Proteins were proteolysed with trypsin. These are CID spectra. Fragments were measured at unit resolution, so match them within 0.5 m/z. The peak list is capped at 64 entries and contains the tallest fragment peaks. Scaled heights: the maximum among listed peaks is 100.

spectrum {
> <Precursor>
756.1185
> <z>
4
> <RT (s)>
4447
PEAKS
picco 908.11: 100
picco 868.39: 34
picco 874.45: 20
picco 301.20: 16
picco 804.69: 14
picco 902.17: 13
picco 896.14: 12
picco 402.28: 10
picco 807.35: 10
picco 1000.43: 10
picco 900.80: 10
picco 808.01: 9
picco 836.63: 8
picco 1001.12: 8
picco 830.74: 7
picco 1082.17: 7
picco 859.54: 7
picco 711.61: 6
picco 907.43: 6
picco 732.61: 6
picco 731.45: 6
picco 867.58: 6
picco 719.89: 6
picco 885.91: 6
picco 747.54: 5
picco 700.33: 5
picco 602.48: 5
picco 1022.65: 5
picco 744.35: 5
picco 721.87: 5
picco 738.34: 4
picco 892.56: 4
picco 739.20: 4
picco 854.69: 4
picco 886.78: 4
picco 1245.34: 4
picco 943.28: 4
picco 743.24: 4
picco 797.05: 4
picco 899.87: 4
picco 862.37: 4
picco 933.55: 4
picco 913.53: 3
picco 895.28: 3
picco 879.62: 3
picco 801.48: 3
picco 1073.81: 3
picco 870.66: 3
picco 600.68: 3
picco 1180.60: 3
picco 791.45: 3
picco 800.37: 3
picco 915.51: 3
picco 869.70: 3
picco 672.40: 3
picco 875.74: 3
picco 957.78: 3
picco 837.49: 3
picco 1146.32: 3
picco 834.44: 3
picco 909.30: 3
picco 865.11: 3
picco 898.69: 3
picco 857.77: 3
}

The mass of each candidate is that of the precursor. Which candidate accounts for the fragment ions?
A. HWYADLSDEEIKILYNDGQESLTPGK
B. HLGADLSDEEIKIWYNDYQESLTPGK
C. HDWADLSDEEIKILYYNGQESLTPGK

B

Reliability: 99%
Fragment matches: b23^3+ = 908.11 | b22-H2O^3+ = 868.39 | b22^3+ = 874.45 | y3 = 301.20 | b14^2+ = 804.69 | b23-H2O^3+ or b23-NH3^3+ = 902.17 | y4 = 402.28 | b17^2+ = 1000.43 | b18^2+ = 1082.17 | y8 = 859.54 | b13^2+ = 711.61 | y7 = 731.45 | y6 = 602.48 | y9 = 1022.65 | b11 = 1180.60 | b8-H2O = 791.45 | b19^2+ = 1146.32